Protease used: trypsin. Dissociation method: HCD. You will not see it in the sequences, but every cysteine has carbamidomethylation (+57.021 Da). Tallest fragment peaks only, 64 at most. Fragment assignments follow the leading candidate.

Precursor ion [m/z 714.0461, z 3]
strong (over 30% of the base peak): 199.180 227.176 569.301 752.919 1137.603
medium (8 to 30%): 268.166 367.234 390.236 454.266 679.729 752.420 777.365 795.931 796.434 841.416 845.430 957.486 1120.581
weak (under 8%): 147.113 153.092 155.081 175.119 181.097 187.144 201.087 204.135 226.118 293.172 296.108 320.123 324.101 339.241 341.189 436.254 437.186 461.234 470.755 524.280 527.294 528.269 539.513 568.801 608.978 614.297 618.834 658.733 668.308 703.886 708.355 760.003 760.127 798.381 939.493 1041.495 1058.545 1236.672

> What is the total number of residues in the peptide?
Length: 20 residues.

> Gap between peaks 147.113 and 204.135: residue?
Gap of 57.022 observed, consistent with residue mass 57.021 for glycine (G).

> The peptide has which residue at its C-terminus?
That is lysine (K).

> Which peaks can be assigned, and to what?
- 147.11: y1
- 204.14: y2
- 527.29: y5
- 939.49: y9
- 1137.60: y11
- 569.30: y11^2
- 1236.67: y12
- 618.83: y12^2
- 703.89: y14^2
- 752.42: y15^2
- 795.93: y16^2
- 957.49: y18^2
- 227.18: b2
- 390.24: b3
- 1120.58: y11-NH3
- 199.18: a2
- 155.08: int. PG
- 268.17: int. PGL
- 296.11: int. YC-CO
- 324.10: int. YC
- 367.23: int. PGLV
- 437.19: int. IYC
- 752.92: y15^2 iso1
- 796.43: y16^2 iso1

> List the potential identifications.
IIYCSPGLVPTANLNHSVGK
How sure: almost certain, 99%
Close rivals: none

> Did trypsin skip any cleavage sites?
The peptide contains none.

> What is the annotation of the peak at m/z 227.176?
m/z: 227.176 | Ion: b2 | Description: the first 2 residues (II), charge 1+

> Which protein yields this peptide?
GATOR2 complex protein WDR24 (WDR24, Q96S15), residues 454 to 473.